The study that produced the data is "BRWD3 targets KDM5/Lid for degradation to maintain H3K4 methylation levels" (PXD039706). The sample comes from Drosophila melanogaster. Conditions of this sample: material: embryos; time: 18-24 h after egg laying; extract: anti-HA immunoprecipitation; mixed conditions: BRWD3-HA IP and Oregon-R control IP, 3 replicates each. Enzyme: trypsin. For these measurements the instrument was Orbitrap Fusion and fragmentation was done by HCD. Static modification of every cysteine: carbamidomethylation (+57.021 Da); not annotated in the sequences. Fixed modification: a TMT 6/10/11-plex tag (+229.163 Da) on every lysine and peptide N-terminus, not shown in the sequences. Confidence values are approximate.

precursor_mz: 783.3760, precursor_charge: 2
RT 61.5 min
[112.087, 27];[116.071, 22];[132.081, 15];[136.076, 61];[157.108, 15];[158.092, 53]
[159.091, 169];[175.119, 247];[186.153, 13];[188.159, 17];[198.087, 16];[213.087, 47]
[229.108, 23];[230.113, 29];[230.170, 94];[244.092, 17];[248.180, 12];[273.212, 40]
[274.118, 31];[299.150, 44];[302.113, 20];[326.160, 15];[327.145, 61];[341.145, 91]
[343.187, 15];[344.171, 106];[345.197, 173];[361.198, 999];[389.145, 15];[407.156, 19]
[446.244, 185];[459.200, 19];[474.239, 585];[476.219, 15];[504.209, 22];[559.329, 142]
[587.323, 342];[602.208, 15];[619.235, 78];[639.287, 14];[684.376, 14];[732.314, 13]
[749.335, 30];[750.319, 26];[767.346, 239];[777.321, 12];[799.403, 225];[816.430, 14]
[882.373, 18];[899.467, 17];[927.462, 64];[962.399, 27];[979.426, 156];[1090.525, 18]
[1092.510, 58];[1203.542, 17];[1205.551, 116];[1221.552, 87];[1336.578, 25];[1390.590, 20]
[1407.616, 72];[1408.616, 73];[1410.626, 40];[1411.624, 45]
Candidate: DEIPDQYDWR [very strong]
Theoretical neutral mass: 1564.7361 Da
Precursor error: +0.9 ppm
Matched intensity: 88%
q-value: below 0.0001
Protein match: 26-29kD-proteinase (CtsK1, Q9V3U6)
Protein positions: 328-337
Residues the ladder does not order: none
What each peak is: 112.087 (immonium R-NH3), 136.076 (immonium Y), 157.108 (y1-H2O), 158.092 (y1-NH3), 159.091 (immonium W), 175.119 (y1), 213.087 (int. PD), 230.170 (tag ion), 244.092 (int. DQ), 274.118 (int. DW-CO), 302.113 (int. DW), 341.145 (int. PDQ), 343.187 (y2-H2O), 344.171 (y2-NH3), 345.197 (b1), 361.198 (y2), 407.156 (int. DQY), 446.244 (a2), 459.200 (y3-NH3), 474.239 (b2), 504.209 (int. PDQY), 559.329 (a3), 587.323 (b3), 619.235 (int. PDQYD), 639.287 (y4), 684.376 (b4), 749.335 (y5-H2O), 750.319 (y5-NH3), 767.346 (y5), 799.403 (b5), 882.373 (y6), 899.467 (a6), 927.462 (b6), 962.399 (y7-NH3), 979.426 (y7), 1090.525 (b7), 1092.510 (y8), 1203.542 (y9-H2O), 1205.551 (b8), 1221.552 (y9)